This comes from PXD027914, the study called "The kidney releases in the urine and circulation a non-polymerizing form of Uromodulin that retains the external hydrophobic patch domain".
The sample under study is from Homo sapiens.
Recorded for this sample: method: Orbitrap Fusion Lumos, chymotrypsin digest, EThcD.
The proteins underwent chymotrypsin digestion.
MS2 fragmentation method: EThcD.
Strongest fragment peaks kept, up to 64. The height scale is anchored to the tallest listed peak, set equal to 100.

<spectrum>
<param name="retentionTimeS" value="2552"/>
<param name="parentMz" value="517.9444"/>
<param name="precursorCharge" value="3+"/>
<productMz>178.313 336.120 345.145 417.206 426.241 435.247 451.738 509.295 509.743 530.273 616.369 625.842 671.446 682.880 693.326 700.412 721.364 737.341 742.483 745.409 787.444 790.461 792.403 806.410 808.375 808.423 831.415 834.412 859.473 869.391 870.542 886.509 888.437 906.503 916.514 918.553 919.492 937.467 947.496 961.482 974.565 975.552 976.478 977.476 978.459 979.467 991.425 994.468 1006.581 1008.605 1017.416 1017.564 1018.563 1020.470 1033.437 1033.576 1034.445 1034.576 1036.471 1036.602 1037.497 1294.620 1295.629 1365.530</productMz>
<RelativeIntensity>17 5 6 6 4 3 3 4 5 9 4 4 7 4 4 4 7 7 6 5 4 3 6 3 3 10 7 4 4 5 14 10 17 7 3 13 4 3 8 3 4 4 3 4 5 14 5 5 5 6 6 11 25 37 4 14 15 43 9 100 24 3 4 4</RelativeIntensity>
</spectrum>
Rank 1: IKEVEERPAPTPW
Probability correct: 0.90
Modified residues: none
Theoretical neutral mass: 1550.8093 Da
Matched intensity: 6%
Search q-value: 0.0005
From protein: Actin-related protein 2/3 complex subunit 1B (ARPC1B, O15143)
Observed mass: 1550.811 Da
Residues whose order the peaks leave open: I1-K2, E3-E5, R7-T11
Assigned peaks:
z7: 808.42
z8 +E: 937.47
z11 +EVE: 1294.62
b11 2+: 625.84
c5: 616.37
c6 +E: 745.41
c12 2+: 682.88
z11+H: 1295.63